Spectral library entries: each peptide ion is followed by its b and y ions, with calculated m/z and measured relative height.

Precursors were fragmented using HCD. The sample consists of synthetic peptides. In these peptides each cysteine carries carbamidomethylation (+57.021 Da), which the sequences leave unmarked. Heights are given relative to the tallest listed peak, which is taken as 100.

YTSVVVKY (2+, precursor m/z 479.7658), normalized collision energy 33
310.1761 → 100 (y(2)) | 182.0812 → 49 (y(1)) | 694.4134 → 43 (y(6)) | 409.2445 → 42 (y(3)) | 265.1183 → 36 (b(2)) | 508.3130 → 28 (y(4))
795.4611 → 25 (y(7)) | 607.3813 → 10 (y(5)) | 550.2871 → 3 (b(5)) | 451.2187 → 2 (b(4)) | 352.1503 → 1 (b(3))

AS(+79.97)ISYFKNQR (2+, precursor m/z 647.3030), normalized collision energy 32
942.4792 → 100 (y(7)) | 692.3839 → 78 (y(5)) | 855.4471 → 50 (y(6)) | 545.3154 → 44 (y(4)) | 471.7432 → 39 (y(7) 2+) | 417.2205 → 30 (y(3))
428.2272 → 17 (y(6) 2+) | 528.2853 → 11 (y(8) 2+) | 175.1190 → 10 (y(1)) | 303.1775 → 10 (y(2)) | 346.6956 → 7 (y(5) 2+)

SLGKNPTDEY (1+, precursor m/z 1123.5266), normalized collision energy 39
500.2827 → 100 (b(5)) | 201.1234 → 93 (b(2)) | 624.2512 → 37 (y(5)) | 182.0812 → 20 (y(1)) | 258.1448 → 18 (b(3)) | 386.2398 → 18 (b(4))
311.1237 → 12 (y(2)) | 527.1984 → 6 (y(4)) | 426.1507 → 5 (y(3)) | 597.3355 → 3 (b(6)) | 738.2941 → 2 (y(6)) | 866.3890 → 1 (y(7))

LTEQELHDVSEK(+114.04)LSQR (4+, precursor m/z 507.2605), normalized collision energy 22
638.3168 → 100 (y(15) 3+) | 604.6343 → 74 (y(14) 3+) | 390.2096 → 34 (y(3)) | 215.1390 → 27 (b(2)) | 546.2774 → 11 (b(13) 3+) | 561.6201 → 10 (y(13) 3+)
508.5827 → 9 (b(12) 3+) | 841.9265 → 7 (y(13) 2+) | 373.2194 → 6 (y(5) 2+) | 641.3015 → 5 (b(11) 2+) | 762.3704 → 5 (b(12) 2+) | 303.1775 → 4 (y(2))
475.9197 → 4 (y(11) 3+) | 481.2567 → 4 (y(7) 2+) | 656.8339 → 4 (y(10) 2+) | 530.7909 → 3 (y(8) 2+) | 745.4315 → 3 (y(5)) | 777.8972 → 3 (y(12) 2+)
175.1190 → 2 (y(1)) | 252.1505 → 2 (y(4) 2+) | 437.7407 → 2 (y(6) 2+) | 533.2642 → 2 (b(9) 2+) | 575.2881 → 2 (b(14) 3+) | 576.7802 → 2 (b(10) 2+)
588.3044 → 2 (y(9) 2+) | 601.2828 → 2 (b(5)) | 713.3759 → 2 (y(11) 2+) | 483.7300 → 1 (b(8) 2+) | 518.9339 → 1 (y(12) 3+) | 961.5061 → 1 (y(7))

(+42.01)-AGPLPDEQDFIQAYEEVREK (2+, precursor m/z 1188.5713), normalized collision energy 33
268.1292 → 100 (b(3)) | 998.4683 → 46 (y(16) 2+) | 1151.5691 → 34 (y(9)) | 1023.5106 → 33 (y(8)) | 952.4734 → 22 (y(7)) | 531.3250 → 18 (y(4))
789.4101 → 18 (y(6)) | 660.3675 → 16 (y(5)) | 1411.7216 → 16 (y(11)) | 432.2565 → 15 (y(3)) | 1264.6532 → 15 (y(10)) | 381.2133 → 14 (b(4))
1132.0475 → 11 (y(19) 2+) | 1526.7485 → 9 (y(12)) | 892.4285 → 7 (y(14) 2+) | 1995.9294 → 5 (y(16)) | 1103.5367 → 4 (y(18) 2+) | 1654.8071 → 4 (y(13))
171.0764 → 2 (b(2)) | 706.3644 → 2 (y(11) 2+) | 949.9420 → 2 (y(15) 2+) | 147.1128 → 1 (y(1)) | 276.1554 → 1 (y(2)) | 827.9072 → 1 (y(13) 2+)
1783.8497 → 1 (y(14)) | 1898.8767 → 1 (y(15))

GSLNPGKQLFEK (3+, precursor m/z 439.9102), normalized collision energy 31
530.7929 → 100 (y(9) 2+) | 147.1128 → 16 (y(1)) | 423.2238 → 13 (y(3)) | 258.1448 → 12 (b(3)) | 473.7715 → 10 (y(8) 2+) | 276.1554 → 9 (y(2))
536.3079 → 9 (y(4)) | 587.3350 → 6 (y(10) 2+) | 664.3665 → 6 (y(5)) | 145.0608 → 5 (b(2)) | 521.7877 → 4 (b(10) 2+) | 425.2451 → 2 (y(7) 2+)
782.4155 → 1 (b(8)) | 849.4828 → 1 (y(7)) | 1060.5786 → 1 (y(9))

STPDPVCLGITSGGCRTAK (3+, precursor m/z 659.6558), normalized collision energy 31
788.9003 → 100 (y(15) 2+) | 894.9402 → 33 (y(17) 2+) | 690.8398 → 25 (y(13) 2+) | 597.2878 → 18 (b(6)) | 846.4138 → 16 (y(16) 2+) | 937.4520 → 12 (y(9))
189.0870 → 10 (b(2)) | 836.4043 → 9 (y(8)) | 1107.5575 → 9 (y(11)) | 740.3740 → 8 (y(14) 2+) | 469.2296 → 6 (y(9) 2+) | 554.2824 → 6 (y(11) 2+)
147.1128 → 5 (y(1)) | 749.3723 → 5 (y(7)) | 610.8244 → 4 (y(12) 2+) | 1380.6722 → 4 (y(13)) | 418.7058 → 3 (y(8) 2+) | 1220.6416 → 3 (y(12))
1050.5360 → 2 (y(10)) | 525.7717 → 1 (y(10) 2+) | 692.3508 → 1 (y(6))

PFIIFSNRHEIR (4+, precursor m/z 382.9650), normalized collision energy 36
245.1284 → 100 (b(2)) | 175.1190 → 75 (y(1)) | 288.2030 → 69 (y(2)) | 456.2439 → 40 (y(7) 2+) | 358.2125 → 34 (b(3)) | 529.7781 → 31 (y(8) 2+)
554.3045 → 25 (y(4)) | 586.3202 → 25 (y(9) 2+) | 417.2456 → 13 (y(3)) | 412.7279 → 7 (y(6) 2+) | 355.7065 → 4 (y(5) 2+) | 642.8622 → 4 (y(10) 2+)

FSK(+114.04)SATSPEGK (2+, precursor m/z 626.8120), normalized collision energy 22
509.7618 → 100 (y(9) 2+) | 776.3785 → 95 (y(8)) | 618.3093 → 90 (y(6)) | 430.2296 → 48 (y(4)) | 477.2456 → 45 (b(3)) | 553.2778 → 43 (y(10) 2+)
517.2617 → 36 (y(5)) | 689.3464 → 34 (y(7)) | 823.3945 → 25 (b(7)) | 1049.4899 → 23 (b(9)) | 204.1343 → 21 (y(2)) | 736.3624 → 19 (b(6))
635.3148 → 18 (b(5)) | 564.2776 → 16 (b(4)) | 1018.5164 → 14 (y(9)) | 235.1077 → 6 (b(2)) | 1106.5112 → 6 (b(10)) | 147.1128 → 4 (y(1))

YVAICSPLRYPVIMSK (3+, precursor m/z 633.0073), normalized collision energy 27
817.9415 → 100 (y(14) 2+) | 263.1390 → 17 (b(2)) | 725.8809 → 17 (y(12) 2+) | 782.4229 → 13 (y(13) 2+) | 867.4757 → 8 (y(15) 2+) | 334.1761 → 6 (b(3))
234.1448 → 5 (y(2)) | 365.1853 → 5 (y(3)) | 645.8655 → 3 (y(11) 2+) | 147.1128 → 2 (y(1)) | 478.2694 → 2 (y(4)) | 602.3495 → 1 (y(10) 2+)
674.3906 → 1 (y(6))

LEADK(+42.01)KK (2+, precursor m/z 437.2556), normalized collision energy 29
631.3774 → 100 (y(5)) | 760.4199 → 43 (y(6)) | 243.1339 → 33 (b(2)) | 147.1128 → 26 (y(1)) | 445.3133 → 16 (y(3)) | 380.7136 → 15 (y(6) 2+)
316.1923 → 7 (y(5) 2+) | 560.3402 → 7 (y(4)) | 429.1980 → 5 (b(4))